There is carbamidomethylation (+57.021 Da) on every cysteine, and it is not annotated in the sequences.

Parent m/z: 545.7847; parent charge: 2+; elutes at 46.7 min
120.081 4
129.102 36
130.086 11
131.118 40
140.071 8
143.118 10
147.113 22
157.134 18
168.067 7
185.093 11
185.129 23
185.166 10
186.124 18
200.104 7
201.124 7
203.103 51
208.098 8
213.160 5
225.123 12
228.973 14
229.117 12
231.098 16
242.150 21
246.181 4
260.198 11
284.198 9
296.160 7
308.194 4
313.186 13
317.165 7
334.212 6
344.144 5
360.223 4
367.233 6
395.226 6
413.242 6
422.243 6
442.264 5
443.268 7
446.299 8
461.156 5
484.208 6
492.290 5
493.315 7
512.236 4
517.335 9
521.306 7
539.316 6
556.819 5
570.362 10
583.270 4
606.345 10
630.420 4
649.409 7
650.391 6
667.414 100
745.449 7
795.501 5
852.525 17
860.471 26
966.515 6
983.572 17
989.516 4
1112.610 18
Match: TEDDLASVLK
Confidence in the match: 99%
PTMs: none; Formula: C46H79N11O19; Explained intensity: 28%; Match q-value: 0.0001; Measured neutral mass: 1089.555 Da; Order not shown by the fragments: S7-V8
Fragment assignments:
120.081 4 unknown
129.102 36 y1-H2O
130.086 11 y1-NH3
131.118 40 unknown
140.071 8 unknown
143.118 10 unknown
147.113 22 y1
157.134 18 unknown
168.067 7 unknown
185.093 11 unknown
185.129 23 unknown
185.166 10 unknown
186.124 18 unknown
200.104 7 unknown
201.124 7 unknown
203.103 51 a2
208.098 8 unknown
213.160 5 unknown
225.123 12 unknown
228.973 14 unknown
229.117 12 unknown
231.098 16 b2
242.150 21 unknown
246.181 4 unknown
260.198 11 y2
284.198 9 unknown
296.160 7 unknown
308.194 4 unknown
313.186 13 unknown
317.165 7 unknown
334.212 6 unknown
344.144 5 internal-DDL
360.223 4 unknown
367.233 6 unknown
395.226 6 unknown
413.242 6 unknown
422.243 6 unknown
442.264 5 unknown
443.268 7 unknown
446.299 8 y4
461.156 5 b4
484.208 6 unknown
492.290 5 unknown
493.315 7 unknown
512.236 4 unknown
517.335 9 y5
521.306 7 unknown
539.316 6 unknown
556.819 5 unknown
570.362 10 unknown
583.270 4 unknown
606.345 10 unknown
630.420 4 y6
649.409 7 unknown
650.391 6 unknown
667.414 100 unknown
745.449 7 y7
795.501 5 unknown
852.525 17 unknown
860.471 26 y8
966.515 6 unknown
983.572 17 unknown
989.516 4 y9
1112.610 18 unknown

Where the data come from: The digesting enzyme was trypsin. Fragmentation: HCD; instrument: Orbitrap Exploris 480.